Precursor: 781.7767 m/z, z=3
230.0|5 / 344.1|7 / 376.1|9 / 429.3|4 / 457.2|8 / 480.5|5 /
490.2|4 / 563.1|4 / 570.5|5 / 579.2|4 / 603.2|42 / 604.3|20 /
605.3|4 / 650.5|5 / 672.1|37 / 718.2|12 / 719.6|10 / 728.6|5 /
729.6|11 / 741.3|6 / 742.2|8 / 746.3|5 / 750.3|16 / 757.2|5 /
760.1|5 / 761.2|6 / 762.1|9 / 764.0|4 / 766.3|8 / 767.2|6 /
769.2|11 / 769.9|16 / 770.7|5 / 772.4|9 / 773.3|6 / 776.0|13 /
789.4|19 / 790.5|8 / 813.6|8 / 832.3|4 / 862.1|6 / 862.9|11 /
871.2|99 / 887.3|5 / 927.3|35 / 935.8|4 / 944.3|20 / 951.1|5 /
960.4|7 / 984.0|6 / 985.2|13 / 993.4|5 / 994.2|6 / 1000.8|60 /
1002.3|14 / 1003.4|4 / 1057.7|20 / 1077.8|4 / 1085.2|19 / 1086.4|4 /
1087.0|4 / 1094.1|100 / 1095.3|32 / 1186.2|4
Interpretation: (tmt)-NLFNNQLLRPDADLNK(tmt)
Estimated probability: 99%
Chemical formula: C98[13C]8H173N27[15N]2O30
Monoisotopic mass: 2342.3112 Da
Mass error: -1.3 ppm
Share of listed intensity explained: 48%
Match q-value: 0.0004
Protein match: Dipeptidase 1 (Dpep1, P31428)
Residues: 45-60
Neutral mass: 2342.308 Da
Fragment ions: 344.1 is b1 | 376.1 is y1 | 429.3 is a2 | 457.2 is b2 | 490.2 is y2 | 579.2 is y8^2 | 603.2 is y3 | 672.1 is b9^2 | 718.2 is y4 or b4 | 769.2 is b11-NH3^2 or b11-H2O^2 | 772.4 is y5-NH3 | 776.0 is parent-H2O^3 | 789.4 is y5 | 790.5 is y5+i | 832.3 is b5 | 871.2 is b13^2 | 887.3 is y6-NH3 | 927.3 is b14^2 | 944.3 is y14^2 | 960.4 is b6 | 1000.8 is y15^2

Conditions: Sampled organism(s): Mus musculus. Experimental condition: material: jejunal tissue. Digestion: trypsin. Peptides were fragmented with CID and the spectra were recorded on Orbitrap Fusion Lumos. Low-resolution MS/MS; allow 0.5 m/z on fragment masses.